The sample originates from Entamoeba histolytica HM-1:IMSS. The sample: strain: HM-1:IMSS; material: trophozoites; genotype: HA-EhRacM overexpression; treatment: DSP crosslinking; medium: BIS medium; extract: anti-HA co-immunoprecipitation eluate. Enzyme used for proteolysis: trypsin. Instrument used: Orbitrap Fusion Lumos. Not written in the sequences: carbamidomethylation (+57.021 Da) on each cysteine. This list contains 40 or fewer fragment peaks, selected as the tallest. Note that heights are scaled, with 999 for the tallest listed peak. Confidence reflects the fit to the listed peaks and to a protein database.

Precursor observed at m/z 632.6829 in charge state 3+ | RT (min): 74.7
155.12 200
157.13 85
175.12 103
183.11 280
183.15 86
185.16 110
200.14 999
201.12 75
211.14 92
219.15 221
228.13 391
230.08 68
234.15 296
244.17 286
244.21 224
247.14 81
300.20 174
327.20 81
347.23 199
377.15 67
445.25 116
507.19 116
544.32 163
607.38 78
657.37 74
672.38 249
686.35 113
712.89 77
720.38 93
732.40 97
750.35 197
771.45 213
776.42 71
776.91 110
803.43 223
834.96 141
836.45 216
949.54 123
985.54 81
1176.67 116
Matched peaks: y2 at 234.15 | y3 at 347.23 | y5 at 607.38 | y7 at 836.45 | y8 at 949.54 | y10 at 1176.67 | y11(2+) at 657.37 | y14(2+) at 834.96 | b2 at 228.13 | b3 at 327.20 | b6 at 720.38 | y12-NH3(2+) at 712.89 | y13-H2O(2+) at 776.42 | y13-NH3(2+) at 776.91 | a2 at 200.14 | internal LS-H2O at 183.11 | internal LS at 201.12 | internal ND at 230.08 | internal NDF at 377.15
Suggested sequence: NLVQQHNLLNDFILSK
Certainty: very high
Modified residues: none
Calculated monoisotopic mass: 1895.0265 Da
Bonds covered: 9 of 15
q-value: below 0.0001
Source protein: Uncharacterized protein (EHI_152960, C4LS89)
Position in protein: 807-822
Taxon: Entamoeba histolytica
Precursor neutral mass: 1895.027 Da